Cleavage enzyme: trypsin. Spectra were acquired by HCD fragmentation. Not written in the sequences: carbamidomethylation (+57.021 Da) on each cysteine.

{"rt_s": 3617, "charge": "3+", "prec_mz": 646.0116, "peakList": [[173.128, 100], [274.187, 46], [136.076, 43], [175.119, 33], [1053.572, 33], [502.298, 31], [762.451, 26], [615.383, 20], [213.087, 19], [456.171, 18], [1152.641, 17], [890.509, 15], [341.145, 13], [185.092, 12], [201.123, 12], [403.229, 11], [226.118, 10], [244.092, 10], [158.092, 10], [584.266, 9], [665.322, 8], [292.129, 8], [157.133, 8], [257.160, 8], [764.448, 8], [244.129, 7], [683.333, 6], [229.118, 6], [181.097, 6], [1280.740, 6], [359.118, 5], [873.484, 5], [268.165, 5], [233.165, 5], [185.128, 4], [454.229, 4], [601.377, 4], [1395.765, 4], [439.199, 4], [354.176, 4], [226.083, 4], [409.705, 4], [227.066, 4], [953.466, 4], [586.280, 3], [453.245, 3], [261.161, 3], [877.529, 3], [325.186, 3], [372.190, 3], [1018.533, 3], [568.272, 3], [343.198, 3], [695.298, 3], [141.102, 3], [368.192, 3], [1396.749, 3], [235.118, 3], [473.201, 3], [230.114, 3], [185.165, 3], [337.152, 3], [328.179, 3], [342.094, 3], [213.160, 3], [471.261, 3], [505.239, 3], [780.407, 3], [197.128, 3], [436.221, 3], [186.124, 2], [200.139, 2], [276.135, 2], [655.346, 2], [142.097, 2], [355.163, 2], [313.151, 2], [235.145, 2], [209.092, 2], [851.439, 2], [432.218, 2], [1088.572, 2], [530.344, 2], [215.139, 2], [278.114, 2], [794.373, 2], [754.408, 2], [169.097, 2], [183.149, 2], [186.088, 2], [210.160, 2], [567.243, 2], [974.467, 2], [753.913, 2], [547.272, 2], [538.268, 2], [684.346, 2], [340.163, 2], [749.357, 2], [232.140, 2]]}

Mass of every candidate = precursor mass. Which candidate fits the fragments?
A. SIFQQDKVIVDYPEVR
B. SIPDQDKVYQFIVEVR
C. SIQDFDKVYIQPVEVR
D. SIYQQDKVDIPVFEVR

Final answer: B, SIPDQDKVYQFIVEVR.

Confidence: 0.99
Assigned peaks:
173.13	a2
274.19	y2
136.08	imm(Y)
175.12	y1
1053.57	y8
502.30	y4
762.45	y6
615.38	y5
213.09	internal PD
456.17	internal PDQD
1152.64	y9
890.51	y7
341.15	internal PDQ
185.09	internal PD-28
201.12	b2
403.23	y3
244.09	internal DQ
158.09	y1-17
584.27	internal PDQDK
292.13	internal YQ
257.16	y2-17
244.13	internal DK
683.33	internal PDQDKV
229.12	internal VE
1280.74	y10
359.12	internal DQD
873.48	y7-17
233.17	internal FI-28
454.23	internal IPDQ
1395.77	y11
439.20	internal YQF
261.16	internal FI
372.19	internal QDK
343.20	internal DKV
185.17	internal IV-28
213.16	internal IV
276.14	internal QF
538.27	internal VYQF